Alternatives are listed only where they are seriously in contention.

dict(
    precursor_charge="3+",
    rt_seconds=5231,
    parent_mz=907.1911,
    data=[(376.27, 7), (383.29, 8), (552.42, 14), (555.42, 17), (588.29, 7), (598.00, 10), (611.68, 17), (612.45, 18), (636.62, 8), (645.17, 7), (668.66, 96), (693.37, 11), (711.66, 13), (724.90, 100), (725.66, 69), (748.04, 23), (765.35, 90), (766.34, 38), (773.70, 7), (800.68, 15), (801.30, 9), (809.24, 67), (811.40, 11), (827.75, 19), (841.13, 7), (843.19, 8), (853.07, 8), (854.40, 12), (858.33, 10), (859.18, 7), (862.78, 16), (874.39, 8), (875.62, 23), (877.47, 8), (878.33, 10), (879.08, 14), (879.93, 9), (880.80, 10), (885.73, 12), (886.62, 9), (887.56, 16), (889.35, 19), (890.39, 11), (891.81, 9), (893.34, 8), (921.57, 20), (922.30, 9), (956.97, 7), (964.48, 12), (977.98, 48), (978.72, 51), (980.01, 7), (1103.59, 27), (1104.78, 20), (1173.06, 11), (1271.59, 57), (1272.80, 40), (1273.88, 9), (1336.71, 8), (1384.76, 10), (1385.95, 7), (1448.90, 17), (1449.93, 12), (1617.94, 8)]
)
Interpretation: [+229.1629]-RGPSTPGGK[+42.0106]LILPAPQIPPPNNAR
Estimated probability: 90%
Other contenders: -
Mods: a TMT 6/10/11-plex tag on the N-terminus and acetylation on K9; Formula: C119[13C]4H204N35[15N]O33; Calculated mass: 2718.5496 Da; Precursor mass error: +0.7 ppm; Matched intensity: 53%; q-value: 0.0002; Source protein: AT-rich interactive domain-containing protein 2 (ARID2, Q68CP9); Position in protein: 1068-1091; Protein's organism: Homo sapiens; Order not shown by the fragments: R1-K9, P15-Q16, P18-R24
Fragment assignments: 724.90 (b12++) | 668.66 (b11++) | 765.35 (y7) | 809.24 (b14++) | 1271.59 (y12) | 977.98 (b17++) | 766.34 (y7 isotope) | 1103.59 (y10) | 1104.78 (y10 isotope) | 921.57 (b16++ or b8-H2O) | 1448.90 (b12) | 555.42 (b9++) | 552.42 (y10++) | 1449.93 (b12 isotope) | 693.37 (y13++) | 878.33 (y8) | 1384.76 (y13) | 383.29 (y7++) | 636.62 (y12++) | 588.29 (y11++) | 773.70 (b13++) | 1385.95 (y13 isotope)

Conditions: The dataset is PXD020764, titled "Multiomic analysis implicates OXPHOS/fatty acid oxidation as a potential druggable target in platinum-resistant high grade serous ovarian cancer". The biological material was derived from Homo sapiens. Conditions of this sample: material: cells; health: high grade serous ovarian cancer; extract: acetyl-lysine peptide enrichment (acetylome); multiplexed conditions: cell line pairs (platinum-sensitive and resistant), carboplatin 8 h, 24 h or vehicle, plus bridge channel. Proteolysis was carried out with trypsin. Instrument: Orbitrap Fusion (fragmentation by CID). The fragment scans are low resolution (about ±0.5 m/z).